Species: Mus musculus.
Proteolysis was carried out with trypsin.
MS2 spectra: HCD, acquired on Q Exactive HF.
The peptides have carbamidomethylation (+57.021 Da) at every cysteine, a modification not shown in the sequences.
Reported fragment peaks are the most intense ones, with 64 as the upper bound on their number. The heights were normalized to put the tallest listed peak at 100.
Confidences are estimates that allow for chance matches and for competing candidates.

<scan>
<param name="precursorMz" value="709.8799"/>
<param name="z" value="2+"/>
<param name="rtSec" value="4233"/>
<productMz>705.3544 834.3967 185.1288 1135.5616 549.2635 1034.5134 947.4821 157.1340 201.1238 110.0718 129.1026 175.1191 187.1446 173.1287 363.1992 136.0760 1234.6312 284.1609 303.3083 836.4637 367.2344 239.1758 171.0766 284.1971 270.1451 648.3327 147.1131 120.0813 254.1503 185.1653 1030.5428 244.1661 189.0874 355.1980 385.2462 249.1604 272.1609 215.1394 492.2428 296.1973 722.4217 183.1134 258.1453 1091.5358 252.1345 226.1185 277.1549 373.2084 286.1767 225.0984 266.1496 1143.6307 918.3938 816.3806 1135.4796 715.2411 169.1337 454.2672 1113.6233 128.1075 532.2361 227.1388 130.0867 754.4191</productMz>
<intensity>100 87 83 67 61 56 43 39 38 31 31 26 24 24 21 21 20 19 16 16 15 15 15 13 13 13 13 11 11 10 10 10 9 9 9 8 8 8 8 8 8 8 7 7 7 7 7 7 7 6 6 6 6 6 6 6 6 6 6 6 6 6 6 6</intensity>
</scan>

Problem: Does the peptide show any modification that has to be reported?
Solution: No, there is none to report.

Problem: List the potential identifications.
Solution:
1. LAVTSLEGVGESTR [99%]

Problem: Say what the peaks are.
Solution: y7 = 705.3544 | y8 = 834.3967 | b2 = 185.1288 | y11 = 1135.5616 | y5 = 549.2635 | y10 = 1034.5134 | y9 = 947.4821 | a2 = 157.1340 | int(VT) = 201.1238 | y1 = 175.1191 | int(VT-CO) = 173.1287 | y3 = 363.1992 | y12 = 1234.6312 | b4-H2O = 367.2344 | int(TS-H2O) = 171.0766 | b3 = 284.1971 | y6 = 648.3327 | int(AVT-H2O) = 254.1503 | int(TS) = 189.0874 | b4 = 385.2462 | int(AVT) = 272.1609 | y4 = 492.2428 | int(VT-H2O) = 183.1134 | y8-H2O = 816.3806 | b5-H2O = 454.2672 | y5-NH3 = 532.2361

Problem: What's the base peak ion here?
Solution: The peak at m/z 705.3544 belongs to y7, i.e. the last 7 residues (GVGESTR), charge 1+.

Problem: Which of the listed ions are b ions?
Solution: b2, b3 and b4.

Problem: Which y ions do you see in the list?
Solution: y1, y3, y4, y5, y6, y7, y8, y9, y10, y11 and y12.